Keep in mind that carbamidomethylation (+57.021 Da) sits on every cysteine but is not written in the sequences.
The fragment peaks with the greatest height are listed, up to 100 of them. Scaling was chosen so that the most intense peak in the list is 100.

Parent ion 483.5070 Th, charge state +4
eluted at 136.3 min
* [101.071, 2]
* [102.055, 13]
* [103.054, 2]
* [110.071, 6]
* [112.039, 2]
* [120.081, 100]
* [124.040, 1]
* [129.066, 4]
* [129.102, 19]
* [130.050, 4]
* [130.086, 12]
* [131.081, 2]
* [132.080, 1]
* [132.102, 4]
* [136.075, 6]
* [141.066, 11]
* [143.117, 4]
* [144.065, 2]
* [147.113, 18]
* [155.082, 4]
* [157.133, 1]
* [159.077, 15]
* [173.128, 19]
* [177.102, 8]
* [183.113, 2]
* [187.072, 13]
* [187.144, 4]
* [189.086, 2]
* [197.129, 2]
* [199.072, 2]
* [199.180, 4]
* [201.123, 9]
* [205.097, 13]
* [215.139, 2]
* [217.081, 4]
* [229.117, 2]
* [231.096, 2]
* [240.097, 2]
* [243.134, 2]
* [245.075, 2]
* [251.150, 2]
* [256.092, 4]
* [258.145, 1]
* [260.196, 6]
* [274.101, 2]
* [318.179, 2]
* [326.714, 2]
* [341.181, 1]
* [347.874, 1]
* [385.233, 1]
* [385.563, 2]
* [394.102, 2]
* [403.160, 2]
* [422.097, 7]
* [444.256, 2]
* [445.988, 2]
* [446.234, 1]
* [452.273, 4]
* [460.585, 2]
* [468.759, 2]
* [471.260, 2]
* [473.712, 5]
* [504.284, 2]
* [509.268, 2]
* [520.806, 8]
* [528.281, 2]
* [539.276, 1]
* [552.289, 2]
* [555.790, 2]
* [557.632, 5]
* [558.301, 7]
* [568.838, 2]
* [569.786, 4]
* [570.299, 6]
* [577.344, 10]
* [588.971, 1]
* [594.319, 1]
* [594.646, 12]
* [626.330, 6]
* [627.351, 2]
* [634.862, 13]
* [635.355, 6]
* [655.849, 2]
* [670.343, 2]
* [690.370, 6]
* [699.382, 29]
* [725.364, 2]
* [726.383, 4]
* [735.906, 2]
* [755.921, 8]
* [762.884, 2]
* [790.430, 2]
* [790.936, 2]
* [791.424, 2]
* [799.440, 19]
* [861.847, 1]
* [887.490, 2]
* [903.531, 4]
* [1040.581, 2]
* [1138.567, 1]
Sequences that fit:
#1 FGESIEDLHTCRLLIK 99%
Molecular formula: C85H139N23O26S
Precursor mass error: +0.3 ppm
Backbone bonds with an ion: 11 of 15
From protein: GPI alpha-1,4-mannosyltransferase I, stabilizing subunit (PIGX, Q8TBF5)
Species: Homo sapiens
Neutral mass: 1929.999 Da
Ion assignments: F immonium = 120.08, y11++ = 699.38, y13++ = 799.44, y1-H2O+ = 129.10, internal SI-CO = 173.13, y1+ = 147.11, internal GE-CO = 159.08, internal GE = 187.07, b2+ = 205.10, y10++ = 634.86, E immonium = 102.06, y1-NH3+ = 130.09, y9++ = 577.34, internal SI = 201.12, a2+ = 177.10, y12++ = 755.92, y8++ = 520.81, y2+ = 260.20, H immonium = 110.07, y11-H2O++ = 690.37, y3++ = 187.14, internal GES-H2O = 256.09, y7++ = 452.27, internal ES = 217.08, internal IE-CO = 215.14, internal ES-H2O = 199.07, internal ES-CO = 189.09, internal GES = 274.10, y13-H2O++ isotope = 790.94, internal IE = 243.13, y9-NH3++ = 568.84, b4-H2O+ = 403.16, y13-H2O++ = 790.43, internal ED = 245.08, internal SI-H2O = 183.11, internal DL = 229.12, internal LH = 251.15, y12+++ = 504.28, y9+++ = 385.23

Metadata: Sample source (organism): Homo sapiens. Recorded for this sample: material: colorectal tissue, microdissected cells (FFPE); clinical group: adenoma. Proteins were cut into peptides with trypsin. Which fragmentation method? HCD.